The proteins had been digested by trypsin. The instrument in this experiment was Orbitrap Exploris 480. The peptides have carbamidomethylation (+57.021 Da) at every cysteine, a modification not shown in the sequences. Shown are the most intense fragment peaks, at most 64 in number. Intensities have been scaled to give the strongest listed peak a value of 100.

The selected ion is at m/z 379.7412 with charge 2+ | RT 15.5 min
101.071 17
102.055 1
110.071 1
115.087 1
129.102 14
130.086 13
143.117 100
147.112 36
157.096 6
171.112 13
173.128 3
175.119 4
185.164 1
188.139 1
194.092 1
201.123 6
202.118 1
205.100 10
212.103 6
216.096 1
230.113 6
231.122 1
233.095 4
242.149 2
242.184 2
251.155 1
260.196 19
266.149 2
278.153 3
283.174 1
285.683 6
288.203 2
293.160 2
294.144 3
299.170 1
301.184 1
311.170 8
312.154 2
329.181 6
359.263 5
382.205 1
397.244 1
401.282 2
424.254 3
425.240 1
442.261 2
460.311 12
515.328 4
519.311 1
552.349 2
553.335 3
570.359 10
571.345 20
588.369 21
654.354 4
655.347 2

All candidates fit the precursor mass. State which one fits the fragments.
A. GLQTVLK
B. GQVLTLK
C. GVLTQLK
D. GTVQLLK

A (GLQTVLK). Matches (b and y ions) = 7 for A, 2 for B, 3 for C and 2 for D.

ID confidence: 0.99
Fragment matches: 101.071 = imm. Q, 129.102 = y1-18, 130.086 = y1-17, 143.117 = a2, 147.112 = y1, 171.112 = b2, 173.128 = TV-28 internal, 201.123 = TV internal, 202.118 = QT-28 internal, 212.103 = QT-18 internal, 230.113 = QT internal, 242.149 = LQ internal, 242.184 = y2-18, 260.196 = y2, 285.683 = y5-18^2+, 299.170 = b3, 311.170 = QTV-18 internal, 329.181 = QTV internal, 359.263 = y3, 382.205 = b4-18, 442.261 = LQTV internal, 460.311 = y4, 570.359 = y5-18, 571.345 = y5-17, 588.369 = y5